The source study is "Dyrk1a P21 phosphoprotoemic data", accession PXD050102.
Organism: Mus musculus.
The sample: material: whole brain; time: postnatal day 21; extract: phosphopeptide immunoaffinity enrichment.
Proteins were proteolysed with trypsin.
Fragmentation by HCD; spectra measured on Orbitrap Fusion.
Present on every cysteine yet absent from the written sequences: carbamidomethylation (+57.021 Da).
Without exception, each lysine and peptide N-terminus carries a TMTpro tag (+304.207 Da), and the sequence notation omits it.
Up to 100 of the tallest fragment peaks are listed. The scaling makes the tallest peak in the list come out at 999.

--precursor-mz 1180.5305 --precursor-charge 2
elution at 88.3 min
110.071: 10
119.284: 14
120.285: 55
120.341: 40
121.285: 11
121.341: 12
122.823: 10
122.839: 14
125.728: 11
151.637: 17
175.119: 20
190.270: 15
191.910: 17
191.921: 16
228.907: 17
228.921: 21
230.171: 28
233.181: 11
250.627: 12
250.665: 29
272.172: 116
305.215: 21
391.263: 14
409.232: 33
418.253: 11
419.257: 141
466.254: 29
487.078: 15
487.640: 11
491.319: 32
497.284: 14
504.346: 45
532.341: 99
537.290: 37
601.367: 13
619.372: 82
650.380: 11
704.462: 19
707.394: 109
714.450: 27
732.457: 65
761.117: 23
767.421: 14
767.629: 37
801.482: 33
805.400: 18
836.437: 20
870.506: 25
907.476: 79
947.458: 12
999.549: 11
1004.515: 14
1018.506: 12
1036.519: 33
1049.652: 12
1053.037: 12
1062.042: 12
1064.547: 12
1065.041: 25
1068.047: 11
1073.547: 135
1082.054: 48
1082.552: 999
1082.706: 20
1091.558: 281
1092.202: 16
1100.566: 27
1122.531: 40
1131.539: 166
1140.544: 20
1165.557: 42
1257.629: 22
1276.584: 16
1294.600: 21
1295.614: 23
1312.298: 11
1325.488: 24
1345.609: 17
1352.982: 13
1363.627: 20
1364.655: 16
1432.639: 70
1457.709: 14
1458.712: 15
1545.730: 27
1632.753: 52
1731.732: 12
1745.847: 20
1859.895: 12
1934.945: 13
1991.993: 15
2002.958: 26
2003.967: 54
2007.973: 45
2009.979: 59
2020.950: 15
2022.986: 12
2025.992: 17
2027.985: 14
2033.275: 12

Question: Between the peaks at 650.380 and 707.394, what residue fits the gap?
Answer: It works out to 57.014, which fits glycine (G) (residue mass 57.021).

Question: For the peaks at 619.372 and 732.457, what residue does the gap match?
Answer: gap=113.085; residue=leucine or isoleucine (L/I); residue mass=113.084

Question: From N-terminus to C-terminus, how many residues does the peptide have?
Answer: Length: 18 residues.

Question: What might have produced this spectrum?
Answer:
1. NISLS[+79.9663]S[+79.9663]EEEAEGLAGHPR	0.99

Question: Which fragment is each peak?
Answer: 175.119 = y1; 272.172 = y2; 409.232 = y3; 466.254 = y4; 537.290 = y5; 650.380 = y6; 707.394 = y7; 836.437 = y8; 907.476 = y9; 1036.519 = y10; 1165.557 = y11; 1294.600 = y12; 419.257 = b1; 532.341 = b2; 619.372 = b3; 732.457 = b4; 1018.506 = y10-H2O; 1276.584 = y12-H2O; 1363.627 = y13-H3PO4; 601.367 = b3-H2O; 714.450 = b4-H2O; 801.482 = b5-H3PO4; 391.263 = a1; 504.346 = a2; 704.462 = a4; 1131.539 = precursor-H3PO4++; 110.071 = Imm-H; 305.215 = whole tag; 1295.614 = y12 iso1